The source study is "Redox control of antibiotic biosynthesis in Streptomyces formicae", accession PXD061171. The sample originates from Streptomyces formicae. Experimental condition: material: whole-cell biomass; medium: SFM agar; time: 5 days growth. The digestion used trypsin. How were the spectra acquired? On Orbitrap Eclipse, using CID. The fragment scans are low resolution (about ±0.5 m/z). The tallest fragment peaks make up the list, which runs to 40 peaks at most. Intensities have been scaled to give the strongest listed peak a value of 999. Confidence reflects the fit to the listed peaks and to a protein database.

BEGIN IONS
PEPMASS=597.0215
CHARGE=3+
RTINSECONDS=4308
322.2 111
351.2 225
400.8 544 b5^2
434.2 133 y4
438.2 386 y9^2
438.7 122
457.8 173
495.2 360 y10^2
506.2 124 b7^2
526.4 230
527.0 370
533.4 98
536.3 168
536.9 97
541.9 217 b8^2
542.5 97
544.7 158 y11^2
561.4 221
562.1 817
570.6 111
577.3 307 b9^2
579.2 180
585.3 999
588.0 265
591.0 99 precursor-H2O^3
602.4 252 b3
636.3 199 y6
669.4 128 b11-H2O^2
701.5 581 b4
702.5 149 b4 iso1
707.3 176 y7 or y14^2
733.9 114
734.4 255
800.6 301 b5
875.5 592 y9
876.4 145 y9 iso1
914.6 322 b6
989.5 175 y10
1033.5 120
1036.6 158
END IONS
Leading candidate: [TMTpro]-ALLVVNPAATTTSAR (confident, 99%)
PTMs: a TMTpro tag on the N-terminus
Formula: C72[13C]7H138N20[15N]2O24
Mass error: -0.2 ppm
Share of listed intensity explained: 52%
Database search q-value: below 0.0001
Residues the ladder does not order: A1-L3, T12-R15